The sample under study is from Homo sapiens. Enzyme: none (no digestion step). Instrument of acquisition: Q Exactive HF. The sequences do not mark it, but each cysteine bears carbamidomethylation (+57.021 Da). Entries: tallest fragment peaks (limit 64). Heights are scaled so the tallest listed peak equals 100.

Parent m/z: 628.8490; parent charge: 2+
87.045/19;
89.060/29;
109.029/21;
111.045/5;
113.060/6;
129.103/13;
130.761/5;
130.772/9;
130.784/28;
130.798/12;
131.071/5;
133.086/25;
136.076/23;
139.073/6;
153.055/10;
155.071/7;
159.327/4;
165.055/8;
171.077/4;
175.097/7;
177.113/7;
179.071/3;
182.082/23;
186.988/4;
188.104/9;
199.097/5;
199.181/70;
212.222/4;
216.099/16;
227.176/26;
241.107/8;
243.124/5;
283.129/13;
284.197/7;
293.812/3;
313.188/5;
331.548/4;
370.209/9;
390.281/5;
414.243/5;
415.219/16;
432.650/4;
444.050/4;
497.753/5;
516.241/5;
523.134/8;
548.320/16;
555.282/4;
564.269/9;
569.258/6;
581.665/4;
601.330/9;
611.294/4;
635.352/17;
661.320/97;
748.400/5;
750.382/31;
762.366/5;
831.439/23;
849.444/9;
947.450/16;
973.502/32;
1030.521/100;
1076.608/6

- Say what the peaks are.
  * 136.076 = imm. Y
* 182.082 = y1
* 199.181 = a2
* 227.176 = b2
* 283.129 = y2
* 284.197 = b3
* 313.188 = PSK internal
* 370.209 = GPSK internal
* 564.269 = y5
* 661.320 = y6
* 973.502 = y9
* 1030.521 = y10

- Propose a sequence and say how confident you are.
  ILGPSKPPPSTY - confident, 99%

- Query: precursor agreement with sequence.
  By calculation the m/z is 628.8479, which means an error of +1.8 ppm.